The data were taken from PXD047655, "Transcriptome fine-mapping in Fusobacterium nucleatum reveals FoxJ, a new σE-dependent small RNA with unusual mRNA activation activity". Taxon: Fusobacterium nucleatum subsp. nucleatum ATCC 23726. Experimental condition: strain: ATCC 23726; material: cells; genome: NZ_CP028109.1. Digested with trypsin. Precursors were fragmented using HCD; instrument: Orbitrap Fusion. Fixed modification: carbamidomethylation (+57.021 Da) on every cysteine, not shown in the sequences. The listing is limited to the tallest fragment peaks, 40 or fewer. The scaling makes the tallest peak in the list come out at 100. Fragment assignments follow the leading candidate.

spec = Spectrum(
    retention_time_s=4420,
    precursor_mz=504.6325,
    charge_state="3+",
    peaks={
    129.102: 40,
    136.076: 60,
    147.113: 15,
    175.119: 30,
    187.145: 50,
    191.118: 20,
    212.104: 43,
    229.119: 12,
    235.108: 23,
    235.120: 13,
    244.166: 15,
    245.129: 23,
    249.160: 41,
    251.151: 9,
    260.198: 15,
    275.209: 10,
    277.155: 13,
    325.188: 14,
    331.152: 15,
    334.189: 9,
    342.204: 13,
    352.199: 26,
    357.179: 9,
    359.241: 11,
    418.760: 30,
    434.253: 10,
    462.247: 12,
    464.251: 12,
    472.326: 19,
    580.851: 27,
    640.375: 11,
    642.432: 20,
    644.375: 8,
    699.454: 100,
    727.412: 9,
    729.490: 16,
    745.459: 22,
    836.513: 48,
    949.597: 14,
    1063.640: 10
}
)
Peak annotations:
175.119  y1
359.241  y3
472.326  y4
642.432  y6
699.454  y7
836.513  y8
418.760  y8++
949.597  y9
1063.640  y10
580.851  y11++
352.199  b3
334.189  b3-H2O
187.145  a2
212.104  int. PN
235.120  int. HP
251.151  int. LH
325.188  int. PNI
462.247  int. LHPN
Putative peptide: TLHPNIHGGILALR (prob. 0.99)
Molecular formula: C68H114N22O17
Share of listed intensity explained: 54%
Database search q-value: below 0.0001
Observed mass: 1510.876 Da
Residues whose order the peaks leave open: T1-H3, G9-I10, A12-L13